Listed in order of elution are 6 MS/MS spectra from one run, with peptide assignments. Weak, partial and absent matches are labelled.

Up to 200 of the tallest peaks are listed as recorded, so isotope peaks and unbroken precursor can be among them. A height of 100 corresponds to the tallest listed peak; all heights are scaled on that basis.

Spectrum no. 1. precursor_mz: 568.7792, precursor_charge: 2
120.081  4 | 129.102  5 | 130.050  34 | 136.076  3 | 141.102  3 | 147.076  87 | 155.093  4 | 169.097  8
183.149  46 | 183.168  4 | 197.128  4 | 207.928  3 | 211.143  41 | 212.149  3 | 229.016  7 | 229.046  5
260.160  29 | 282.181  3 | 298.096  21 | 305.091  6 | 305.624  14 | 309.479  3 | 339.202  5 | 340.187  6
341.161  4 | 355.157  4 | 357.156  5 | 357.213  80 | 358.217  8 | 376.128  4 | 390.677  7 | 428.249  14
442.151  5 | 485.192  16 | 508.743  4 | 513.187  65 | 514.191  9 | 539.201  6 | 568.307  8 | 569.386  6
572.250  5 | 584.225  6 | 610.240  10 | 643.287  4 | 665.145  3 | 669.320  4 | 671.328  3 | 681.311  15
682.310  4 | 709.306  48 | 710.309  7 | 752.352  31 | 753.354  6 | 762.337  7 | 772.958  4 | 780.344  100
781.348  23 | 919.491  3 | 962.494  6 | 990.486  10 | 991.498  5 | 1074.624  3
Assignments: y1+ +Q 147.076, y2+ +L 260.160, y3+ +P 357.213, y4+ +A 428.249, b2+ +HC(cam) 298.096, b4+ +SG 442.151, b5+ +A 513.187, b6+ +P 610.240, b6++ 305.624, b7+ +V 709.306, b7++ 355.157, b8+ +A 780.344, b8++ 390.677, b10+ +PL 990.486, y1-NH3+ 130.050, y3-H2O+ 339.202, y3-NH3+ 340.187, b8-H2O+ 762.337, a5+ 485.192, a7+ 681.311, a8+ 752.352, internal AP-CO 141.102, internal AP 169.097, internal PL-CO 183.149, internal PV 197.128, internal PL 211.143, internal APL 282.181, internal C(cam)SG 305.091, internal C(cam)SGA 376.128, internal PL M+1 212.149, y3+ M+1 358.217, b5+ M+1 514.191, a7+ M+1 682.310, b7+ M+1 710.309, a8+ M+1 753.354, b8+ M+1 781.348, b10+ M+1 991.498
Assignment: HC(cam)SGAPVAPLQ [very strong, 99%]
Chemical formula: C48H77N15O15S | Precursor mass error: -0.5 ppm | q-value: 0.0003 | Protein match: Calcium/calmodulin-dependent protein kinase type II subunit beta (CAMK2B, Q13554) | Neutral mass: 1135.544 Da

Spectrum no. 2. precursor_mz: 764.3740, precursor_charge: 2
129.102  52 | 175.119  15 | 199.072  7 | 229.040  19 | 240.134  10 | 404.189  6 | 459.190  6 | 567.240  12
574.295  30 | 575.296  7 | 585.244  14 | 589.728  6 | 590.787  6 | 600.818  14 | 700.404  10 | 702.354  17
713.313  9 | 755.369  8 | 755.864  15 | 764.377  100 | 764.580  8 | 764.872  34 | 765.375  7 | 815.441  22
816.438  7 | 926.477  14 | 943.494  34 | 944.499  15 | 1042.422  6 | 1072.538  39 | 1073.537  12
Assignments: y1+ +R 175.119, y3+ +ND 404.189, y5+ +GL 574.295, y6+ +Q 702.354, y7+ +L 815.441, y8+ +Q 943.494, y9+ +E 1072.538, y10++ +K 600.818, b2+ +TN(-nh3) 199.072, b5+ +EKE 585.244, b6+ +Q 713.313, y8-NH3+ 926.477, b5-H2O+ 567.240, precursor-H2O++ 755.369, precursor-NH3++ 755.864, precursor++ 764.377, y5+ M+1 575.296, y7+ M+1 816.438, y8+ M+1 944.499, y9+ M+1 1073.537
Assignment: TN(-nh3)EKEQLQGLNDR [moderate, 75%]
Neutral mass: 1526.733 Da

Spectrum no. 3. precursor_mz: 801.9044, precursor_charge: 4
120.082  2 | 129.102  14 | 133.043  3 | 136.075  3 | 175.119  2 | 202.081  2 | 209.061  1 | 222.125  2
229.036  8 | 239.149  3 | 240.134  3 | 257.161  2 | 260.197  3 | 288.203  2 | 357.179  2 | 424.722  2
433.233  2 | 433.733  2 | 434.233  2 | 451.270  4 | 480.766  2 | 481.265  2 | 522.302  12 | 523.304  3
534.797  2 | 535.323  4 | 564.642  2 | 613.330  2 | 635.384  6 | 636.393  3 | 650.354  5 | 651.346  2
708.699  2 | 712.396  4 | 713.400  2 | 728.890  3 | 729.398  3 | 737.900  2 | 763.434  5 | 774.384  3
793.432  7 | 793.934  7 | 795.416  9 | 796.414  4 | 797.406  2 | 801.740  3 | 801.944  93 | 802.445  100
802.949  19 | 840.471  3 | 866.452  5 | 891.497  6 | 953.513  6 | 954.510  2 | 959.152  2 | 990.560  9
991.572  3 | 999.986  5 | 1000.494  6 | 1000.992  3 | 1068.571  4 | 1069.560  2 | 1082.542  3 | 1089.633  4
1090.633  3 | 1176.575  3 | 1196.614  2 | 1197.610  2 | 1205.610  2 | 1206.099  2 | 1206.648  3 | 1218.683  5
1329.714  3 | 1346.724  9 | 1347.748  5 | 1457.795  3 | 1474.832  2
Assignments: y1+ +R 175.119, y2+ +I 288.203, y3+ +Y 451.270, y4+ +A 522.302, y5+ +I 635.384, y6+ +C(cam) 795.416, y7+ +A 866.452, y9+ +ES 1082.542, y17++ 999.986, y25+++ 959.152, b2+ +NS 202.081, b8++ 433.233, b11+ +ILN(deam) 1206.648, b22++ 1205.610, b8-NH3++ 424.722, b9-H2O++ 480.766, b9-NH3++ 481.265, precursor-H2O++++ 797.406, imm. C(cam) 133.043, imm. Y 136.075, b8++ M+1 433.733, b8++ M+2 434.233, y4+ M+1 523.304, y5+ M+1 636.393, y6+ M+1 796.414, y17++ M+1 1000.494, y17++ M+2 1000.992
Assignment: NSKPVHTTILN(deam)PHIHLM(ox)GDESAC(cam)IAYIR [weak, 60%]; or NSKPVHTTILN(deam)P(ox)HIHLMGDESAC(cam)IAYIR [very weak, 10%]; or N(deam)SKPVHTTILNPHIHLM(ox)GDESAC(cam)IAYIR [very weak, 5%]
These differ only in where the modification sits.
Neutral mass: 3203.588 Da

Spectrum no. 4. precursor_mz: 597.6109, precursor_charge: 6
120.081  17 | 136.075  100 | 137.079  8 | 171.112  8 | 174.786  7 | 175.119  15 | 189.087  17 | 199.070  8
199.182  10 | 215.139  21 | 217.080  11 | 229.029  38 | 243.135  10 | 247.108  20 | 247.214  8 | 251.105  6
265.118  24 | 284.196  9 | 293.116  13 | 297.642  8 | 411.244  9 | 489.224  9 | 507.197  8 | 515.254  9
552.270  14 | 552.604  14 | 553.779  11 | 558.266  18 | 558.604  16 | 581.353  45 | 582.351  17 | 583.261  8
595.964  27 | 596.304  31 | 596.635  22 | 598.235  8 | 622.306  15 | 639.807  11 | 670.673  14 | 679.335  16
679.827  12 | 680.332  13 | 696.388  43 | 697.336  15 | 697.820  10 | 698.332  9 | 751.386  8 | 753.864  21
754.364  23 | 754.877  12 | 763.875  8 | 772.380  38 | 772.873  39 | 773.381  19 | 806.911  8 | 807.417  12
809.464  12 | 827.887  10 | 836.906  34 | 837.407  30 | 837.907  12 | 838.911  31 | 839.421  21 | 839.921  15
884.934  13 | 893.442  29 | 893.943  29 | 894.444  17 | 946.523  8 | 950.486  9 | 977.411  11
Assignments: y1+ +R 175.119, y3+ +VH 411.244, y5+ +GI 581.353, y6+ +N(deam) 696.388, y7+ +L 809.464, y8+ +H 946.523, y9++ +C(cam) 553.779, y10++ +H 622.306, y11++ +N 679.335, y13++ +SV 772.380, y13+++ 515.254, y14++ +E 836.906, y14+++ 558.266, y15++ +L 893.442, y15+++ 595.964, b2+ +EY 293.116, y13-NH3++ 763.875, y14-H2O++ 827.887, y15-NH3++ 884.934, a2+ 265.118, internal GI 171.112, internal SE-CO 189.087, internal SE-H2O 199.070, internal LE-CO 215.139, internal SE 217.080, internal LE 243.135, internal YS 251.105, imm. Y 136.075, imm. Y M+1 137.079, y14+++ M+1 558.604, y5+ M+1 582.351, y15+++ M+1 596.304, y15+++ M+2 596.635, y14++ M+1 837.407, y14++ M+2 837.907, y15++ M+1 893.943, y15++ M+2 894.444
Assignment: EYYSEADASHC(cam)IQQILESVNHC(cam)HLN(deam)GIVHR [strong, 90%]
Chemical formula: C152H230N46O51S2 | Precursor mass error: -1.2 ppm | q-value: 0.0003 | Protein match: Calcium/calmodulin-dependent protein kinase type II subunit delta (CAMK2D, Q13557) | Neutral mass: 3579.622 Da

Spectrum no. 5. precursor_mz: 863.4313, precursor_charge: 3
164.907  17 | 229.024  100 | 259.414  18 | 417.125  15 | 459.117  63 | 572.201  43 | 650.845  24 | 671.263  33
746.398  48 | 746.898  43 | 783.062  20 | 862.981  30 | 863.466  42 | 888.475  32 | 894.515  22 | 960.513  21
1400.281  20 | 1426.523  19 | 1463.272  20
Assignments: y8+ 894.515, y15++ 746.398, y19++ 888.475, b4+ 459.117, b5+ +L 572.201, b6+ +V 671.263, y15++ M+1 746.898
Assignment: C(pyrocam)GEELVAAGGAVGPGADTVHLVGLAER [very weak, 35%]
Neutral mass: 2587.272 Da

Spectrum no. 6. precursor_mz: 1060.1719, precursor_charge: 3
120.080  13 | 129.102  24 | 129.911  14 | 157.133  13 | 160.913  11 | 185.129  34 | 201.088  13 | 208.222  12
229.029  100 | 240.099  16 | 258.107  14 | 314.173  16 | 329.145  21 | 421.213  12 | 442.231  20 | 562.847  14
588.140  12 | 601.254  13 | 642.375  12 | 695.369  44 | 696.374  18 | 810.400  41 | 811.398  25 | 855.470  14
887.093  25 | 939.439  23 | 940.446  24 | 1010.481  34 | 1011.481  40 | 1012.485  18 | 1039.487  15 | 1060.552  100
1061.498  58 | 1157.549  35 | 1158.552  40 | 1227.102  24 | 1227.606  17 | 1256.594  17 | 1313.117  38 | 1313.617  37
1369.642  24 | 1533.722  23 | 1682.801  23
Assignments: y6+ 695.369, y7+ +N(deam) 810.400, y8+ +E 939.439, y9+ +A 1010.481, y10+ +F 1157.549, y11+ +V 1256.594, b2+ +IA 185.129, b3+ +E 314.173, b4+ +Q 442.231, b13+ 1369.642, b18++ 1011.481, y1-H2O+ 129.102, y3-NH3+ 421.213, b24-NH3++ 1313.117, a2+ 157.133, internal AE 201.088, internal EQ-H2O 240.099, internal EQ 258.107, internal AEQ 329.145, imm. F 120.080, y6+ M+1 696.374, y7+ M+1 811.398, y8+ M+1 940.446, y10+ M+1 1158.552, b24-NH3++ M+1 1313.617
Assignment: IAEQLGDGDEVIEKFDYVFAEN(deam)GTVQYK [strong, 90%]
Chemical formula: C143H212N32O50 | Precursor mass error: -2.9 ppm | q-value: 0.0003 | Protein match: Phosphomannomutase 1 (PMM1, Q92871) | Neutral mass: 3177.494 Da

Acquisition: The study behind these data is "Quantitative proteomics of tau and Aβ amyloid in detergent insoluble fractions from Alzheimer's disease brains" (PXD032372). In terms of species, the sample is from Homo sapiens. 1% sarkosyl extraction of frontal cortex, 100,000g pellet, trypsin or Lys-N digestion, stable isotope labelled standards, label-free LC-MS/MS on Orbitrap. Conditions of this sample: material: frontal cortex; clinical group: Alzheimer's disease. Proteins were proteolysed with trypsin. Acquisition details: instrument Orbitrap Eclipse, fragmentation HCD.